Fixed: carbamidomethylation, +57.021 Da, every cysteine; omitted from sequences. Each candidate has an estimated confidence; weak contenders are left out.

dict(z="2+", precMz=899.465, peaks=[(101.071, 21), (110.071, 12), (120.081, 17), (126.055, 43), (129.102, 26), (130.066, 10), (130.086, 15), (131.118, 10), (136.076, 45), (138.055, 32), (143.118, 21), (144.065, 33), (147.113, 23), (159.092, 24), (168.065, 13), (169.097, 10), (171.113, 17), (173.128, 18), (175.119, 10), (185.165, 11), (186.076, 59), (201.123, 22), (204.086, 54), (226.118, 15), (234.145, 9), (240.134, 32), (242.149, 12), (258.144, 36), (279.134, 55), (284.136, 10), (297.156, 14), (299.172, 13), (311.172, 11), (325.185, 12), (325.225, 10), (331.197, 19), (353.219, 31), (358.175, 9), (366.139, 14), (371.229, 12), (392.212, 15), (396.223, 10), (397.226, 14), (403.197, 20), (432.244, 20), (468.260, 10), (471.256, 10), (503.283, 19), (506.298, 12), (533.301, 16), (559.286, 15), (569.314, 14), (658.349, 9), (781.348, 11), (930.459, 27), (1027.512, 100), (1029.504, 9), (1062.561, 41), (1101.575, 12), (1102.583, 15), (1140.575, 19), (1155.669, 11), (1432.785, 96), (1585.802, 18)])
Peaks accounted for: 1432.785 -> Y0, 186.076 -> HexNAc-H2O oxonium, 204.086 -> HexNAc oxonium, 136.076 -> imm(Y), 1062.561 -> y9, 258.144 -> b3, 144.065 -> HexNAc fragment oxonium, 138.055 -> HexNAc fragment oxonium, 240.134 -> b3-18, 353.219 -> b4-18, 129.102 -> y1-18, 159.092 -> imm(W), 147.113 -> y1, 201.123 -> internal LS, 143.118 -> a2, 432.244 -> y4, 503.283 -> y5, 331.197 -> y3, 173.128 -> internal LS-28, 171.113 -> b2, 130.086 -> y1-17, 1102.583 -> b10, 366.139 -> HexHexNAc oxonium, 168.065 -> HexNAc-2H2O oxonium, 371.229 -> b4, 468.260 -> internal PWIA, 284.136 -> internal PW, 234.145 -> y2
Candidate peptides:
- GLSLYPWIATPSK + O-linked sugar of composition HexNAc1Hex1 (+365.132 Da) (site open)	probable

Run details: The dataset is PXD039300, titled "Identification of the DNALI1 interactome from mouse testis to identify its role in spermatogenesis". Sample organism: Mus musculus. Sample conditions: material: testis; genotype: wild type; treatment: anti-DNALI1 immunoprecipitation; extract: anti-DNALI1 immunoprecipitate; method: Orbitrap Fusion HCD DDA. Cleaved with trypsin. Processing: isotope clusters collapsed and converted to charge 1; other peaks left as measured.